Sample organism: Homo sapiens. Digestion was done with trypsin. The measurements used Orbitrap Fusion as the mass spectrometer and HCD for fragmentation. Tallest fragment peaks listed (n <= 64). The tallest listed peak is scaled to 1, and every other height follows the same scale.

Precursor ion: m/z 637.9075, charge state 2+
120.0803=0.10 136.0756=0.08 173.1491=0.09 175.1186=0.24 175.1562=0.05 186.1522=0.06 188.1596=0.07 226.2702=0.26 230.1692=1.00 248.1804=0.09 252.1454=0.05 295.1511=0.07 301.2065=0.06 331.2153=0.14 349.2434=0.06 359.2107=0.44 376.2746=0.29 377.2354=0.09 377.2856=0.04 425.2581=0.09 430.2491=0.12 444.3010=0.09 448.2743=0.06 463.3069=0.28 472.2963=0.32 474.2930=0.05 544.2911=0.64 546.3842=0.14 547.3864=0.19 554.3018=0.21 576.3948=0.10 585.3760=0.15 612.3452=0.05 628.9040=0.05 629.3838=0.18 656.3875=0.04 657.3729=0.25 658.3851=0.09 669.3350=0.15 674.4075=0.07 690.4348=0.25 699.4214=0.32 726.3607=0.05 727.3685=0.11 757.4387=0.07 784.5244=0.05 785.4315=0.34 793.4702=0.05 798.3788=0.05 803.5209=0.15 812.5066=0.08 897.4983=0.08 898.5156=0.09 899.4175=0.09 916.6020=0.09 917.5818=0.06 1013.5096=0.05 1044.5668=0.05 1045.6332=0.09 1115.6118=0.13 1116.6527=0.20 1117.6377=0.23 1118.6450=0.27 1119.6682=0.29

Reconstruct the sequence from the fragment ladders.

Precursor m/z 637.9075 at 2+ works out to 1273.800 Da neutral mass.

y-ion ladder, read starting at the C-terminus, from H2O plus a proton (19.018):
y1 376.2746: +357.2568 = K(+229.16)
y2 463.3069: +87.0323 = S
y3 576.3948: +113.0879 = L/I
y4 690.4348: +114.0400 = N
y5 803.5209: +113.0861 = L/I
y6 916.6020: +113.0811 = L/I
Step from the final y ion to the whole peptide (MH+): 358.21 = E with the terminal +229.16

b series (read from the N-terminus; start 1.007, a proton):
b1 359.2107: +358.2034 = E with the terminal +229.16
b2 472.2963: +113.0856 = L/I
b3 585.3760: +113.0797 = L/I
b4 699.4214: +114.0454 = N
b5 812.5066: +113.0852 = L/I
Last b ion to MH+ minus water: 444.29 = a gap consistent with K(+229.16) + S

Calculated mass 1273.801 Da; matched peptide (tmt)-ELINISK(tmt). Caveat: nothing in these steps tells L from I.

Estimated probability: 99%
Assignments:
  230.17 cleaved tag
  331.22 a1
  359.21 b1
  376.27 y1
  444.30 a2
  463.31 y2
  472.30 b2
  576.39 y3
  585.38 b3
  628.90 prec-H2O^2+
  690.43 y4
  699.42 b4
  803.52 y5
  812.51 b5
  916.60 y6